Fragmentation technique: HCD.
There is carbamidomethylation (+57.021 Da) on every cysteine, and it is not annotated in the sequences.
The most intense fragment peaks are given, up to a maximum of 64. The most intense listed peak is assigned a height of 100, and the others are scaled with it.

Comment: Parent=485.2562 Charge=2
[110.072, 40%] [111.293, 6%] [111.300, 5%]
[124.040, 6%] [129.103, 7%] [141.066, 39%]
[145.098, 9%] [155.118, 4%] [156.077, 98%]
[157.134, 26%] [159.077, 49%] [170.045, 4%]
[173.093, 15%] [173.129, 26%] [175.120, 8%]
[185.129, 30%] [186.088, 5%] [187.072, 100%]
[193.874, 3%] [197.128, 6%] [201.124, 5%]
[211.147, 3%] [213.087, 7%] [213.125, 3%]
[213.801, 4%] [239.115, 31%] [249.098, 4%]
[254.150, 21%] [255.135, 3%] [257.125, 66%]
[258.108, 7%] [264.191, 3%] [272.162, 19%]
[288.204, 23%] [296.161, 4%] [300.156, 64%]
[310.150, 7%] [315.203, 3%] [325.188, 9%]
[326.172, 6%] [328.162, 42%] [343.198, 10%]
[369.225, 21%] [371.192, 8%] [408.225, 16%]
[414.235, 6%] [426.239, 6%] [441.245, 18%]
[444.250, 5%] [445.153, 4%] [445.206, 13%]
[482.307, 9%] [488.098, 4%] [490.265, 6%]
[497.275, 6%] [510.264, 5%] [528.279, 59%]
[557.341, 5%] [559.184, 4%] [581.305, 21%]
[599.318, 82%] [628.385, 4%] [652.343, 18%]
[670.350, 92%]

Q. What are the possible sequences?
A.
1. GEIAASIATH: 0.99

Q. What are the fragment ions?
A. 156.08 [y1 +H], 257.13 [y2 +T], 328.16 [y3 +A], 441.25 [y4 +I], 528.28 [y5 +S], 599.32 [y6 +A], 670.35 [y7 +A], 187.07 [b2 +GE], 300.16 [b3 +I], 371.19 [b4 +A], 239.12 [y2-18], 310.15 [y3-18], 510.26 [y5-18], 581.31 [y6-18], 652.34 [y7-18], 159.08 [a2], 272.16 [a3], 343.20 [a4], 145.10 [int AT-28], 157.13 [int IA-28], 173.09 [int AT], 173.13 [int SI-28], 185.13 [int IA], 201.12 [int SI], 110.07 [H immonium]

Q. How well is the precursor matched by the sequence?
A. From the calculated m/z, 485.2536, an error of +5.3 ppm follows.